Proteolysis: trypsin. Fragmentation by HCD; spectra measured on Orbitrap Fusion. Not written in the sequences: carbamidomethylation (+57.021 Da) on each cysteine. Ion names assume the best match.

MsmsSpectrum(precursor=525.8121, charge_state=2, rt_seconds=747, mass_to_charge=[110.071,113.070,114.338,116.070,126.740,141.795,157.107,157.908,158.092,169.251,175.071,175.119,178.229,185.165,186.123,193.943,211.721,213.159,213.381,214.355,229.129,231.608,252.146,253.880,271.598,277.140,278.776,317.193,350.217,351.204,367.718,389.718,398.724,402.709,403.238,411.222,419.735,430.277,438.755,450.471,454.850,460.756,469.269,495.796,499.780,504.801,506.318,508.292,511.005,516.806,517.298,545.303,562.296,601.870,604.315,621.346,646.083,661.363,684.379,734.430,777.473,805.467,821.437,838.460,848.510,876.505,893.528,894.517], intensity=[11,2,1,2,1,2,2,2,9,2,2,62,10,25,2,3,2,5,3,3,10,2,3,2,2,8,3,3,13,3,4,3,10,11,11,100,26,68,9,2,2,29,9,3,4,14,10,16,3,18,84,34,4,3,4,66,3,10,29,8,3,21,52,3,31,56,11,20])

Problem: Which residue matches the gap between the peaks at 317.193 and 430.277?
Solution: With a residue mass of 113.084, leucine or isoleucine (L/I) matches the gap of 113.084.

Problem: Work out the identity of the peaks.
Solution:
mz,ion
411.222,y7-NH3++
517.298,precursor-NH3++
430.277,y4+
621.346,b5+
175.119,y1+
876.505,b8+
821.437,y7-NH3+
545.303,y5+
848.510,a8+
684.379,y6-NH3+
460.756,y8-NH3++
419.735,y7++
185.165,a2+
805.467,b7+
516.806,precursor-H2O++
350.217,b3+
403.238,b7++
110.071,immonium H
506.318,b4+
229.129,y2-NH3+
438.755,b8++
469.269,y8++
158.092,y1-NH3+
734.430,b6+
213.159,b2+
604.315,b5-NH3+
367.718,b6++
838.460,y7+
317.193,y3+
351.204,y6++
777.473,a7+
157.107,y1-H2O+

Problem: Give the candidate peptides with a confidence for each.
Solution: LVHRDLAAR (confidence 99%)